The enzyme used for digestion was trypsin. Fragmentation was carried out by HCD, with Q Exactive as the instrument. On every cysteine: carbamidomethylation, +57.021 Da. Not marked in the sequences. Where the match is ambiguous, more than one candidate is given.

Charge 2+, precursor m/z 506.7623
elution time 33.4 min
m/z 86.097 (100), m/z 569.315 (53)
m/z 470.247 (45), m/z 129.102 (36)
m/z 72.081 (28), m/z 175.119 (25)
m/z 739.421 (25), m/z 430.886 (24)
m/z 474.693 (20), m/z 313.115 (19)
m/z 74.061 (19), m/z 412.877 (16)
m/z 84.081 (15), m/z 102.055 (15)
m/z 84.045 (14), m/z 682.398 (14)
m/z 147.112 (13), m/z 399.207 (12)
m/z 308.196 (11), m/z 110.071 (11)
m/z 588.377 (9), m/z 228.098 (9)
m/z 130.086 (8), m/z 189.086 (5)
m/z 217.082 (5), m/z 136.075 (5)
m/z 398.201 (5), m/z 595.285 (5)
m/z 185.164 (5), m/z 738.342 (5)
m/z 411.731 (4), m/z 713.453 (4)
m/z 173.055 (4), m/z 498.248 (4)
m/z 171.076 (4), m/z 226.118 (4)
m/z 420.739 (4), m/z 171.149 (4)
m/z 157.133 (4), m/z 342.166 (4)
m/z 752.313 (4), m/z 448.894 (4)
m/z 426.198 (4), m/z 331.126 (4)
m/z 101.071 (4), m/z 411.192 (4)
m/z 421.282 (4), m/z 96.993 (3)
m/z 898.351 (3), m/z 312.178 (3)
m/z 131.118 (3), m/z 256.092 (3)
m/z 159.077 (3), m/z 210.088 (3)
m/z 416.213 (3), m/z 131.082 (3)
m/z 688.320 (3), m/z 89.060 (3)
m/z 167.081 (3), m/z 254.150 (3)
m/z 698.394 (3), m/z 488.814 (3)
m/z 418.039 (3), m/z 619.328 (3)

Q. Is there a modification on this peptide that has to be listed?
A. No, there is none to report.

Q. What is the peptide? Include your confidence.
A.
1) DGTGLVASHR, probability 0.99

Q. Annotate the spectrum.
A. 175.119: y1, 312.178: y2, 399.207: y3, 470.247: y4, 569.315: y5, 682.398: y6, 739.421: y7, 420.739: y8^2, 173.055: b2, 331.126: b4, 411.731: y8-18^2, 256.092: b3-18, 313.115: b4-18, 426.198: b5-18, 498.248: prec-17^2, 131.082: int. GT-28, 159.077: int. GT, 72.081: imm. V, 74.061: imm. T, 86.097: imm. L/I, 110.071: imm. H

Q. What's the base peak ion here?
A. The ion imm. L/I gives the peak at m/z 86.097; it corresponds to the immonium ion of leucine or isoleucine.

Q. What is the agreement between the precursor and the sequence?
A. theoretical_mz=506.7622; error=+0.3 ppm.